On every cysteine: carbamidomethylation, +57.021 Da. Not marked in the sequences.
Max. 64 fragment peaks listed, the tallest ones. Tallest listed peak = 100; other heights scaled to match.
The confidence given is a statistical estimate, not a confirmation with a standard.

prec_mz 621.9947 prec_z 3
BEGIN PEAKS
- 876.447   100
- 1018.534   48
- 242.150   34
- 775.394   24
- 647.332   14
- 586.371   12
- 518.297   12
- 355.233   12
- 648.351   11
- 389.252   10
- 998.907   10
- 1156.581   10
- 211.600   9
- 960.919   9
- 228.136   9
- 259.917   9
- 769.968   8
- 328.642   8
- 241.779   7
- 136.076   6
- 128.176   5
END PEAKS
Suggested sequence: LQLLYDEITQEELTR
Match confidence: very high, 99%
Modifications: none | Calculated mass: 1862.9626 Da | Explained intensity: 58% | Bond coverage: 7 of 14 | Protein: Gametogenetin-binding protein 2-like (LOC113491730, A0A7E5V8R4) | Taxon: Trichoplusia ni | Order not shown by the fragments: L1-Q2, L4-I8, L13-R15
Peaks accounted for:
BEGIN PEAKS
- 876.447   100 "y7"
- 1018.534   48 "?"
- 242.150   34 "b2"
- 775.394   24 "y6"
- 647.332   14 "y5"
- 586.371   12 "?"
- 518.297   12 "y4"
- 355.233   12 "b3"
- 648.351   11 "?"
- 389.252   10 "y3"
- 998.907   10 "?"
- 1156.581   10 "?"
- 211.600   9 "?"
- 960.919   9 "?"
- 228.136   9 "?"
- 259.917   9 "?"
- 769.968   8 "?"
- 328.642   8 "?"
- 241.779   7 "?"
- 136.076   6 "Y immonium"
- 128.176   5 "?"
END PEAKS

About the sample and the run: Species in the dataset: Spodoptera frugiperda and Trichoplusia ni. Recorded for this sample: strain: High Five; material: cells; extract: tryptic peptides, high pH reversed-phase prefractionated; method: MaxQuant Andromeda peak list, HCD FTMS. Digest: trypsin. Where isotope peaks gave a fragment's charge, it was converted to its singly charged m/z.